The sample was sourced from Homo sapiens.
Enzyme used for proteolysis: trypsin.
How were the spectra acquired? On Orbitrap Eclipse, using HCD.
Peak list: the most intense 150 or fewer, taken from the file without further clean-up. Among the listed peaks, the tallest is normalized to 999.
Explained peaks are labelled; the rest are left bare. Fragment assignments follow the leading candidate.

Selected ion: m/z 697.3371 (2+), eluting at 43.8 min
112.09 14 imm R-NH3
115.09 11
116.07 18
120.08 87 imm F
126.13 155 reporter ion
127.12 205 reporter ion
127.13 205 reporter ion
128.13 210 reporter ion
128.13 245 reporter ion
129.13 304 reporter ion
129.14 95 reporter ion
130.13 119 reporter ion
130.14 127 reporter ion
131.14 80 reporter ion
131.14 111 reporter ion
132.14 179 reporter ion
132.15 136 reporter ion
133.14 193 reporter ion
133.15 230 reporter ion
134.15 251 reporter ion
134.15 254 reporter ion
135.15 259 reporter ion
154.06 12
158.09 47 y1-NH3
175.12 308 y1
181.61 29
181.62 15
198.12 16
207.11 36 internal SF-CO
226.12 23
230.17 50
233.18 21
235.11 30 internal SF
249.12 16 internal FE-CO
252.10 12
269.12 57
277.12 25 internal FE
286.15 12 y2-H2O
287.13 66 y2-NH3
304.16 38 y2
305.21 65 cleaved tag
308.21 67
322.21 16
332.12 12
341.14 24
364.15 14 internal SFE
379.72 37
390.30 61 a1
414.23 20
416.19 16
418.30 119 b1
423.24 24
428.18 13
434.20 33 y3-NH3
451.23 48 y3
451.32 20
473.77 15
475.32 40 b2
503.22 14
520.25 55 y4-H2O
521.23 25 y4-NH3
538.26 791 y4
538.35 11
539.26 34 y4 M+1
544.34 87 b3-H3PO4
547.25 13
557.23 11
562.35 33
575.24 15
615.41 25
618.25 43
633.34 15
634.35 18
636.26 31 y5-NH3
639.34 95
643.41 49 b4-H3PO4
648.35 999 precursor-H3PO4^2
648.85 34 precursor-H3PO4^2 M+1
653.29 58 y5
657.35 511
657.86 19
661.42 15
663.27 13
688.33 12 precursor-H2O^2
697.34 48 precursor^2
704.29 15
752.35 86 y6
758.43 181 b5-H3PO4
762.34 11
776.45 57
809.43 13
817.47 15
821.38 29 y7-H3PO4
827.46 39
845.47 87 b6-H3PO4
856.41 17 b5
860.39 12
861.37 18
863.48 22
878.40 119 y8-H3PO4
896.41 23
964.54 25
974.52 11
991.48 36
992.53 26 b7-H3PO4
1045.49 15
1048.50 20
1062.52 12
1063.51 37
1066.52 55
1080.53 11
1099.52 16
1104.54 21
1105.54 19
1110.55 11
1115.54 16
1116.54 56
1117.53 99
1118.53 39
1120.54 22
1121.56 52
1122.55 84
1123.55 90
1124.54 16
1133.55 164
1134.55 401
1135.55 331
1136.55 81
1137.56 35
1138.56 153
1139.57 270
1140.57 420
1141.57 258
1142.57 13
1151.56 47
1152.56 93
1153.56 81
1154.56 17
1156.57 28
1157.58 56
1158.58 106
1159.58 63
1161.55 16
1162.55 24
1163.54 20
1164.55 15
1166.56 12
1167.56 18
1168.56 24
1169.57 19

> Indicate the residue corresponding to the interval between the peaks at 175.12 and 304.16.
For a gap of 129.04, the match is glutamate (E), with residue mass 129.04.

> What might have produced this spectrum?
(tmtpro)-LGS(ph)VDSFER
Posterior probability: 99%